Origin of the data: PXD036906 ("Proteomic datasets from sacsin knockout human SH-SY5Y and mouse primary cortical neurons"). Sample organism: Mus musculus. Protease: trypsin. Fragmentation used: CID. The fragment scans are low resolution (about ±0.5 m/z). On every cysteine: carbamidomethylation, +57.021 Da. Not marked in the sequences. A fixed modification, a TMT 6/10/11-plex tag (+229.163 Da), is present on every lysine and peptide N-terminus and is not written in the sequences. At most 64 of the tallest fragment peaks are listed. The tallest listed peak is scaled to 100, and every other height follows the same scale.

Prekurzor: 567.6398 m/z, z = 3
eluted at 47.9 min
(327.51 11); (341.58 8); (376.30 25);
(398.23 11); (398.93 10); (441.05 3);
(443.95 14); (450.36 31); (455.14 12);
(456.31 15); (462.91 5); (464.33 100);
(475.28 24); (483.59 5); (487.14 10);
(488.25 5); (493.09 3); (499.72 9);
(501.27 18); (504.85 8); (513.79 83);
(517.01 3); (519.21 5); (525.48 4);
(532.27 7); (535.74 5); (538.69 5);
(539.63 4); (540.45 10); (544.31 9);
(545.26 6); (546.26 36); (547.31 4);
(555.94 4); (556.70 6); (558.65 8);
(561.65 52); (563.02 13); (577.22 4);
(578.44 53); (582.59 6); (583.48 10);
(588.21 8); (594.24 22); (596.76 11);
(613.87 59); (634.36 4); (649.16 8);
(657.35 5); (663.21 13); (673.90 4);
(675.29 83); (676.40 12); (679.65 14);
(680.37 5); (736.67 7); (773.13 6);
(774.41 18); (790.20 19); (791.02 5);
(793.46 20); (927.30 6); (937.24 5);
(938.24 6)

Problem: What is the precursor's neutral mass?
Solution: The value is 1699.898 Da, the product of (m/z − 1.00728) and 3.

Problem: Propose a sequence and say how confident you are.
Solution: CGVEDHVEAVK 0.99

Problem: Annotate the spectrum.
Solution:
y(1) 376.30
y(2) 475.28
y(5) 774.41
y(6)++ 456.31
b(5) 790.20
b(6) 927.30
b(6)++ 464.33
b(9)++ 613.87
b(10)++ 663.21
b(6)-H2O++ 455.14
b(7)++ or y(7)++ 513.79
b(3) or y(3) 546.26
y(8)++ or b(8)++ 578.44
b(4) or y(4) 675.29
prec-H2O+++ 561.65
b(5) isotope 791.02

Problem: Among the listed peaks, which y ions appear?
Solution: y1, y2, y5 and y6.